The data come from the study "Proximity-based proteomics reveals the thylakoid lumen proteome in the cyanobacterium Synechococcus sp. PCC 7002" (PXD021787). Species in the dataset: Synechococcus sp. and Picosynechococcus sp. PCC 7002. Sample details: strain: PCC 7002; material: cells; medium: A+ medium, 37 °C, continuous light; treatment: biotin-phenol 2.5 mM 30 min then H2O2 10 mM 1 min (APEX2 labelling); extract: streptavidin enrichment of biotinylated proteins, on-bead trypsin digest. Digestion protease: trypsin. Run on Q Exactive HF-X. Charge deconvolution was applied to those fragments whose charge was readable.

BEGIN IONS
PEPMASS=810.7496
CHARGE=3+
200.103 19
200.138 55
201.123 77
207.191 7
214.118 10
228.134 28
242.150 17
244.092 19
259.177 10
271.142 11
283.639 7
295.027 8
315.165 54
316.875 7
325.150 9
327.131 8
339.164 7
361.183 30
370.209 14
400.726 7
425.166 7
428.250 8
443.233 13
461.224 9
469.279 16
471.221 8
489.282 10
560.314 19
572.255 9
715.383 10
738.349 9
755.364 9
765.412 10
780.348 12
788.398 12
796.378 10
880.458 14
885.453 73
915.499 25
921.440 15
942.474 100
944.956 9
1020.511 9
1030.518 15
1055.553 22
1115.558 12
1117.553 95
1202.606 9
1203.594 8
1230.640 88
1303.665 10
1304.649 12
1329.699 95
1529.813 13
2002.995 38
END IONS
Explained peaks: y(10) at 1117.55 | y(12) at 1329.70 | y(11) at 1230.64 | b(2) at 201.12 | int. AK at 200.14 | b(3) at 315.17 | y(18) at 2003.00 | y(3) at 361.18 | int. NL at 228.13 | y(8) at 915.50 | int. NE at 244.09 | y(5) at 560.31 | y(9) at 1030.52 | y(16)(2+) at 880.46 | y(14) at 1529.81 | y(20)(2+) at 1115.56 | y(14)(2+) at 765.41 | int. VN at 214.12 | y(4) at 489.28 | b(7)-NH3 at 755.36 | b(4) at 428.25 | int. NLNE at 471.22
Top candidate: TVNLNETETVVLSDQQVAKGER (secure)
Mods: none
Formula: C101H172N30O39
Error: -5.3 ppm
Cleavages seen: 13 of 21
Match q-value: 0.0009
Source protein: Photosystem II extrinsic protein V (psbV, Q55210)
Location: 43-64